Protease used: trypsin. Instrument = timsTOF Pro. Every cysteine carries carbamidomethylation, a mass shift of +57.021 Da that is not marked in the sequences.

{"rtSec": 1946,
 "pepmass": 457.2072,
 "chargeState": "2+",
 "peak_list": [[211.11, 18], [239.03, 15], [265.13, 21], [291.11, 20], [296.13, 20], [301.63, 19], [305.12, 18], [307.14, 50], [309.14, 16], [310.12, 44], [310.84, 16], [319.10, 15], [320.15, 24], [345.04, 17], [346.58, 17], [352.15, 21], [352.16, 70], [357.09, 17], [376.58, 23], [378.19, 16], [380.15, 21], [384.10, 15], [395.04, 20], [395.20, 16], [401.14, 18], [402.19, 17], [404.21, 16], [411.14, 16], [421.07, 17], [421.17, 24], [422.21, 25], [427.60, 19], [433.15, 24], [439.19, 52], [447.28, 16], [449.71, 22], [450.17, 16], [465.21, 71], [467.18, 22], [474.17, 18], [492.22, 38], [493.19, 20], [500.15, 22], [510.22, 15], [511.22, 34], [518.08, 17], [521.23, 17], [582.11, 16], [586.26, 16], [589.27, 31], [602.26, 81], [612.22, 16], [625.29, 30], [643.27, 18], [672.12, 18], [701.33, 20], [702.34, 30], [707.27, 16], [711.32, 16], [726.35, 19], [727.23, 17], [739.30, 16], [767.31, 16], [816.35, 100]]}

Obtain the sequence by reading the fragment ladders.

The precursor at m/z 457.2072, charge 2+, has a neutral mass of 912.400 Da.

For the y series, read from the C-terminus and start from water plus a proton (19.018):
y2 307.14: +288.12 = tentatively C(+57.02) + K, order unknown
y3 378.19: +71.05 = A
y4 465.21: +87.02 = S
y5 602.26: +137.05 = H
y6 701.33: +99.07 = V
y7 816.35: +115.02 = D
What is left from the last y ion to MH+: 97.06 = P

These singly charged ions give only part of the sequence: PDVHSA<288.12>.

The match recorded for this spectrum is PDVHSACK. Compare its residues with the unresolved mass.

C(cam)K accounts for the 288.12 gap (calc. 288.126).
Its calculated mass is 912.412 Da, and the precursor gives 912.400.

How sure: near certain, 99%
Ion assignments: y2 307.14; y3 378.19; y4 465.21; y5 602.26; y5++ 301.63; y6 701.33; y7 816.35; b7 767.31; b6-H2O 589.27; int(HSA) 296.13; int(SAC) 319.10; int(DVH) 352.16; int(DVHS) 439.19